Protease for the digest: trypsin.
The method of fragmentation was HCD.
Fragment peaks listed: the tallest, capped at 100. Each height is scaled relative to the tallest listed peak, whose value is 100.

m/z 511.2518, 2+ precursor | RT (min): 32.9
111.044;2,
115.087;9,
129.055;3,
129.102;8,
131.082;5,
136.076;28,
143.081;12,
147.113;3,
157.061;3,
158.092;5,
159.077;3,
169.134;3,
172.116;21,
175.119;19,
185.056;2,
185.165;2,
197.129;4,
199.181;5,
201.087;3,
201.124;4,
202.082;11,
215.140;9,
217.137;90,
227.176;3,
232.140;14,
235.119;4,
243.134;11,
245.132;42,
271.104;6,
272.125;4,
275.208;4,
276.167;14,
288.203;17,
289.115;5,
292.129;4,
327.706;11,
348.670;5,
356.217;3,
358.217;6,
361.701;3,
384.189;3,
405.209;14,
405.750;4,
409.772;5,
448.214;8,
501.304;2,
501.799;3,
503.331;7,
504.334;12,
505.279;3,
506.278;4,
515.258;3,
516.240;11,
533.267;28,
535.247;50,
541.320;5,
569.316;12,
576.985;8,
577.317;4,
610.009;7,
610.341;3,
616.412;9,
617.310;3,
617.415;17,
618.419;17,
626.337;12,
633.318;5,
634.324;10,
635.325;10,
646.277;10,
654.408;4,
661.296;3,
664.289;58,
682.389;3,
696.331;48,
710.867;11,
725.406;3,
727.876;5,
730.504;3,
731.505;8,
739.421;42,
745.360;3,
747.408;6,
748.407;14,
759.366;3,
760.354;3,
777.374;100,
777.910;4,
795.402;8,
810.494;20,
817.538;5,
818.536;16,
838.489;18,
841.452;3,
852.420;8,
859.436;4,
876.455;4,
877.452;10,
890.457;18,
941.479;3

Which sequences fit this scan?
1) MLLQ(+0.98)SSEGR - 0.99

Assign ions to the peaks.
  158.09 y1-NH3+
  175.12 y1+
  217.14 a2+
  232.14 y2+
  245.13 b2+
  356.22 int. LLQ(+0.98)
  358.22 b3+
  448.21 y4+
  535.25 y5+
  646.28 y6-H2O+
  664.29 y6+
  759.37 y7-H2O+
  760.35 y7-NH3+
  777.37 y7+
  890.46 y8+

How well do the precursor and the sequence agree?
Calculated m/z 511.2528 implies an error of -1.9 ppm.

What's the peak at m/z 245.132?
The identity of the m/z 245.132 peak is b2+: the first 2 residues (ML), charge 1+.

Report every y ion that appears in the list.
y1, y2, y4, y5, y6, y7 and y8.